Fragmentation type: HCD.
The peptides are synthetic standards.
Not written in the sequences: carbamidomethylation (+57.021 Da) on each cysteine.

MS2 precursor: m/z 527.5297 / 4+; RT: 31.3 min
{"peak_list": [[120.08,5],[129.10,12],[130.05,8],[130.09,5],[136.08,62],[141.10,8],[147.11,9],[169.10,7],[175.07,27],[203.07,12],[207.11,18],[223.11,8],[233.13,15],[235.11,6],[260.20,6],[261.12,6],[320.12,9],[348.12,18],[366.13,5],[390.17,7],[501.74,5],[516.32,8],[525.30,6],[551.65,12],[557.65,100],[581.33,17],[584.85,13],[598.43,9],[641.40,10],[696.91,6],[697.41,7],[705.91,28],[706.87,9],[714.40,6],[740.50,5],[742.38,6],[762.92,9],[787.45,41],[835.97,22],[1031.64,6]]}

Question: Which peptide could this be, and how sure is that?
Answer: DSYAPYELHGPHAAPKLLK [0.99]

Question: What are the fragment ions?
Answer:
  129.10 y1-H2O
  130.09 y1-NH3
  136.08 imm Y
  141.10 int. AP-CO
  147.11 y1
  169.10 int. AP
  175.07 a2
  203.07 b2
  207.11 int. YA-CO
  233.13 int. PY-CO
  235.11 int. YA
  260.20 y2
  261.12 int. PY
  348.12 b3-H2O
  366.13 b3
  390.17 int. PYE
  516.32 y10^2
  525.30 y14^3
  557.65 y15^3
  581.33 y16^3
  584.85 y11^2
  598.43 y5
  641.40 y12^2
  696.91 y13-H2O^2
  697.41 y13-NH3^2
  705.91 y13^2
  740.50 y7
  787.45 y14^2
  835.97 y15^2
  1031.64 y10

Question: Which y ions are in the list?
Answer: y1, y2, y5, y7, y10, y11, y12, y13, y14, y15 and y16.

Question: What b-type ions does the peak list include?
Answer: b2 and b3.

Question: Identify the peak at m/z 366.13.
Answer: The ion observed at m/z 366.13 is b3. It represents the first 3 residues (DSY), charge 1+.

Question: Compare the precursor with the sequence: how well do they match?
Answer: The calculated m/z comes out at 527.5297, for an error of -0.1 ppm.